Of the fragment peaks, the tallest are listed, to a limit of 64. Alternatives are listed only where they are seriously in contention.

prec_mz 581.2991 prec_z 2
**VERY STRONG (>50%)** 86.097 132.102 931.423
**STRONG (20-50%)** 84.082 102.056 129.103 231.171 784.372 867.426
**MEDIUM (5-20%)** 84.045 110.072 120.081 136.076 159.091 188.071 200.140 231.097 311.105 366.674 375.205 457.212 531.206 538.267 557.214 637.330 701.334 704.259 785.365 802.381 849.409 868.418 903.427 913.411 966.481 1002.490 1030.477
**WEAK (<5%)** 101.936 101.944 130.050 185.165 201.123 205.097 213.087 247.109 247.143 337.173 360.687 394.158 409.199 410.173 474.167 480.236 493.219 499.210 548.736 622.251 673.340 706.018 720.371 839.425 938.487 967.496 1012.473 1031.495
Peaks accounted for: 132.102 is y1; 231.171 is y2; 375.205 is b3; 538.267 is b4; 701.334 is b5; 802.381 is b6; 931.423 is b7; 1030.477 is b8; 637.330 is b5-CH4SO; 784.372 is b6-H2O; 785.365 is b6-NH3; 867.426 is b7-CH4SO; 913.411 is b7-H2O; 457.212 is b7-H2O²⁺; 1012.473 is b8-H2O; 673.340 is a5; 903.427 is a7; 213.087 is int(TE-H2O); 231.097 is int(TE); 247.109 is int(VM[Oxidation]); 311.105 is int(M[Oxidation]Y); 394.158 is int(YTE); 410.173 is int(VM[Oxidation]Y); 474.167 is int(M[Oxidation]YY); 84.045 is immonium E-H2O; 84.082 is immonium K-NH3; 86.097 is immonium L/I; 102.056 is immonium E; 136.076 is immonium Y
Interpretation: KVM[Oxidation]YYTEVI [high, 99%]
Theoretical neutral mass: 1160.5787 Da; Mass error: +4.2 ppm; Intensity explained: 77%; Bonds covered: 6 of 8; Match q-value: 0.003; Protein: SEC14-like protein 1 (SEC14L1, Q92503); Residues: 667-675; Observed mass: 1160.584 Da; Stretches of unproven order: K1-M3

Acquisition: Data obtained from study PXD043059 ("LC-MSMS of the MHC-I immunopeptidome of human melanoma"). The sample material stems from Homo sapiens. Conditions of this sample: extract: MHC class I immunoprecipitated peptides. Note that the peptides were measured with no protease digestion. MS instrument: orbitrap.